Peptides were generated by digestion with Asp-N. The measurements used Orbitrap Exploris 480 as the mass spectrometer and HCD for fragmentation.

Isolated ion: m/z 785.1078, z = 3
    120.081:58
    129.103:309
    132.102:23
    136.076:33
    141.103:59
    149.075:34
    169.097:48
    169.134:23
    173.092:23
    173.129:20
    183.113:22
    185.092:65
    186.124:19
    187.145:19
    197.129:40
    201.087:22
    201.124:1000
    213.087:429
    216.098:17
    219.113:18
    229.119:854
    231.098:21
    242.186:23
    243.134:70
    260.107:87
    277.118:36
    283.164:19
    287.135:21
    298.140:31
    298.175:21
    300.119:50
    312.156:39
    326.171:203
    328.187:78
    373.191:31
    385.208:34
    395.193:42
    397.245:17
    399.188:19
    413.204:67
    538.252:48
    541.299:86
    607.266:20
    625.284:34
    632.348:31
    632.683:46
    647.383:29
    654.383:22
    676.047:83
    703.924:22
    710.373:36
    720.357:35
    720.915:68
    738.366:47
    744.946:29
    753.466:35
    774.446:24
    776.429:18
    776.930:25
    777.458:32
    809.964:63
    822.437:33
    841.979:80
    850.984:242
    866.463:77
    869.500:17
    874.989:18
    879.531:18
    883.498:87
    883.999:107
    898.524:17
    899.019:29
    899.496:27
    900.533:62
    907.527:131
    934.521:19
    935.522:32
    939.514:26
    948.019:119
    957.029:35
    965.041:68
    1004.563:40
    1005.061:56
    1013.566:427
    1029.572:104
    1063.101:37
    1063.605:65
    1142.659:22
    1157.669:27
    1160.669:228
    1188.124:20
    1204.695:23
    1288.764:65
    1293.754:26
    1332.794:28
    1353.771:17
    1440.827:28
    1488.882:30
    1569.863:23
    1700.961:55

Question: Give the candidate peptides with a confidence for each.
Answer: DIVPDLPDSLKPKLKSQAFEL (secure)

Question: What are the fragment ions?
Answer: immonium F = 120.081; y1 = 132.102; int(VP-CO) = 169.134; int(PD-CO) = 185.092; int(VP) = 197.129; a2 = 201.124; int(PD) = 213.087; int(SQ) = 216.098; int(AF) = 219.113; b2 = 229.119; int(LK) = 242.186; y2-H2O = 243.134; int(FE) = 277.118; int(SQA) = 287.135; int(PDS) = 300.119; int(VPD) = 312.156; int(PDL) = 326.171; b3 = 328.187; int(LPDS) = 413.204; int(PDLPD) = 538.252; int(PDSLK) = 541.299; int(PDLPDS) = 625.284; y18 3+ = 676.047; y13 2+ = 744.946; y7 = 822.437; y15-H2O 2+ = 841.979; y15 2+ = 850.984; y16-H2O 2+ = 898.524; y16-NH3 2+ = 899.019; y16 2+ = 907.527; y8 = 935.522; y17 2+ = 965.041; y18-H2O 2+ = 1004.563; y18-NH3 2+ = 1005.061; y18 2+ = 1013.566; y19 2+ = 1063.101; y19 2+ isotope = 1063.605; y10-H2O = 1142.659; y10 = 1160.669; y11 = 1288.764; y13 = 1488.882; y15 = 1700.961